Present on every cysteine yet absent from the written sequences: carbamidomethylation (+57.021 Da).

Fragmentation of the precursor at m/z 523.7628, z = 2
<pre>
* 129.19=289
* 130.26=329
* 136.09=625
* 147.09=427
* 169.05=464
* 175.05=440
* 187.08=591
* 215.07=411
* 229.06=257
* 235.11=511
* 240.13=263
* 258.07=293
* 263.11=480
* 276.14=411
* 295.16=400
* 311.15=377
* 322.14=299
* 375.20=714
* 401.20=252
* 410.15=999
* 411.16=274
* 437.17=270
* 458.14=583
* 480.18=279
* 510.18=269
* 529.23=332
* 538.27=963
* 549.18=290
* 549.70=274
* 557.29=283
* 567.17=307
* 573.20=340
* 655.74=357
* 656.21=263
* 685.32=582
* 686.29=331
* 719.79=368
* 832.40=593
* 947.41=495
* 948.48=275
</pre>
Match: VDFFYVEK
P(correct): 0.99
Alternative assignments: -
Error: -1.0 ppm
Matched intensity: 41%
Bonds covered: 7 of 7
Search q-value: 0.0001
Protein: D-alanine--D-alanine ligase (ddl, Q10X06)
Residues: 310-317
Organism: Trichodesmium erythraeum
Precursor neutral mass: 1045.511 Da
Peak labels: 538.27 is y4; 375.20 is y3; 136.09 is imm. Y; 832.40 is y6; 187.08 is a2; 685.32 is y5; 947.41 is y7; 147.09 is y1; 215.07 is b2; 276.14 is y2; 686.29 is y5 13C; 258.07 is y2-H2O; 948.48 is y7 13C

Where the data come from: The origin of the sample is Trichodesmium erythraeum IMS101. Conditions of this sample: strain: IMS101. Peptides were generated by digestion with trypsin. MS/MS acquired on Orbitrap Fusion. MS2 resolution: low (0.5 m/z tolerance).